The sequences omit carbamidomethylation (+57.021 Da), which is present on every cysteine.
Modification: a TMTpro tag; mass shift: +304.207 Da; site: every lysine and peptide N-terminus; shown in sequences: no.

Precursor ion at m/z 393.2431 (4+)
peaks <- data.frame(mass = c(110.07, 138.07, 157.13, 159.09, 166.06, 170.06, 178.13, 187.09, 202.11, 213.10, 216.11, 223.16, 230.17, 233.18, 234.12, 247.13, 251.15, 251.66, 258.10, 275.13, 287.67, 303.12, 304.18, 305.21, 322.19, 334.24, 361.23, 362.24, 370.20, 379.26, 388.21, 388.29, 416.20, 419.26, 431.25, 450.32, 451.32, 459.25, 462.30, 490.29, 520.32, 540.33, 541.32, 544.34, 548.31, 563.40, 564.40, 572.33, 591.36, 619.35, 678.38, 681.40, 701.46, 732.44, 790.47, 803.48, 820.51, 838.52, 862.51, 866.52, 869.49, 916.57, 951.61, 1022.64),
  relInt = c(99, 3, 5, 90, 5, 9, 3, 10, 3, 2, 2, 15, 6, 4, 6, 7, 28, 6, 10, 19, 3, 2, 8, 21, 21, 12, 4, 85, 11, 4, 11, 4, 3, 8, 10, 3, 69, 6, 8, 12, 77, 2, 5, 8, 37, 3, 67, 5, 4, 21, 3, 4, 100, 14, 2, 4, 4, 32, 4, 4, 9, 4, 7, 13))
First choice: GWALHHLK
Confidence: firm, 99%
Modifications: only the fixed ones; Molecular formula: C62[13C]14H118N16[15N]4O15; Theoretical neutral mass: 1568.9437 Da; Error: -0.2 ppm; From protein: Protein disulfide isomerase Creld1 (Creld1, Q4V7F2); Residues: 235-242; Species: Rattus norvegicus; Observed mass: 1568.943 Da; Order not shown by the fragments: none
Assigned peaks:
mz,ion
451.32,y1
564.40,y2
701.46,y3
838.52,y4
951.61,y5
1022.64,y6
362.24,b1
548.31,b2
619.35,b3
732.44,b4
869.49,b5
820.51,y4-H2O
334.24,a1
520.32,a2
591.36,a3
223.16,LH-CO internal
247.13,HH-CO internal
251.15,LH internal
275.13,HH internal
322.19,ALH internal
388.21,LHH internal
459.25,ALHH internal
110.07,immonium H
159.09,immonium W
305.21,cleaved tag

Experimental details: Species sampled: Rattus norvegicus. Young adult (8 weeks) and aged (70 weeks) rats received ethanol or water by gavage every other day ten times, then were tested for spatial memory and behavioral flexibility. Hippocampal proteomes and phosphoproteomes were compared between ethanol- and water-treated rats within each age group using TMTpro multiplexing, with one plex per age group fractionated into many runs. The sample: material: hippocampus; time: aged (70 weeks old at start); tmt mix: ethanol gavage and water gavage rats; fraction: 20. The digestion used trypsin. Instrument for these spectra: Q Exactive HF.